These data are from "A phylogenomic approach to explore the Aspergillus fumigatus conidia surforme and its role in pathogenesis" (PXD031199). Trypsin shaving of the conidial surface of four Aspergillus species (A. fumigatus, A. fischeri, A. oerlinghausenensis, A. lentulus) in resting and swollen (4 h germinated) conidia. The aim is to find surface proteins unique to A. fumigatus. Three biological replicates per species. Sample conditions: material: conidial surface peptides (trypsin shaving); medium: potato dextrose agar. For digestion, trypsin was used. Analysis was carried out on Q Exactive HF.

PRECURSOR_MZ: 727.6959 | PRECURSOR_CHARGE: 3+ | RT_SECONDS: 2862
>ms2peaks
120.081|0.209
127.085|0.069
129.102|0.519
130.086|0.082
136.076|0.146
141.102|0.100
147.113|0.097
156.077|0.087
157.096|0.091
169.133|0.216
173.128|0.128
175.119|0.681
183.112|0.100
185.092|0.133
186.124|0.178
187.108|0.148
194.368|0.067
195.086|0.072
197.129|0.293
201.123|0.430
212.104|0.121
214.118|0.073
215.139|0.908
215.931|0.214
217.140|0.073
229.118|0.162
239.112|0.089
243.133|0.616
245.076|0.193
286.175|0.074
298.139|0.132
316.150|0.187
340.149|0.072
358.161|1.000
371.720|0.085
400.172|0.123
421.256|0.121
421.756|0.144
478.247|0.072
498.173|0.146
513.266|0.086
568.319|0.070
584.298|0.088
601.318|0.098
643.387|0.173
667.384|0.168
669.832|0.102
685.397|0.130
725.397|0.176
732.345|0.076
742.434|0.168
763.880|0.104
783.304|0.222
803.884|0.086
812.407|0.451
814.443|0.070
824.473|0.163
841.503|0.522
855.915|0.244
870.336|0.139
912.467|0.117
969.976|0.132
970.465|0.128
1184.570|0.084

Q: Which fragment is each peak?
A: 175.12 -> y1; 742.43 -> y6; 371.72 -> y6^2; 841.50 -> y7; 421.26 -> y7^2; 601.32 -> y10^2; 669.83 -> y11^2; 763.88 -> y13^2; 812.41 -> y14^2; 855.92 -> y15^2; 912.47 -> y16^2; 969.98 -> y17^2; 243.13 -> b2; 358.16 -> b3; 725.40 -> y6-17; 824.47 -> y7-17; 803.88 -> y14-17^2; 340.15 -> b3-18; 215.14 -> a2; 157.10 -> SP-28 internal; 169.13 -> VP-28 internal; 173.13 -> LS-28 internal; 183.11 -> LS-18 internal; 185.09 -> SP internal; 186.12 -> NV-28 internal; 197.13 -> VP internal; 201.12 -> LS internal; 212.10 -> PN internal; 214.12 -> NV internal; 229.12 -> DL internal; 239.11 -> TH internal; 245.08 -> ED internal; 298.14 -> DLS-18 internal; 316.15 -> DLS internal; 568.32 -> PNVTR internal

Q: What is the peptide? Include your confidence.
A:
1. LEDLSPSTHNMDVPNVTRR - firm

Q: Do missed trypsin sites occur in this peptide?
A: 1 (after R18).

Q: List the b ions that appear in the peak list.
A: b2 and b3.

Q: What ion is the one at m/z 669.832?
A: The signal at m/z 669.832 corresponds to y11^2, namely the last 11 residues (HNMDVPNVTRR), charge 2+.

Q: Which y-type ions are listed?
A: y1, y6, y7, y10, y11, y13, y14, y15, y16 and y17.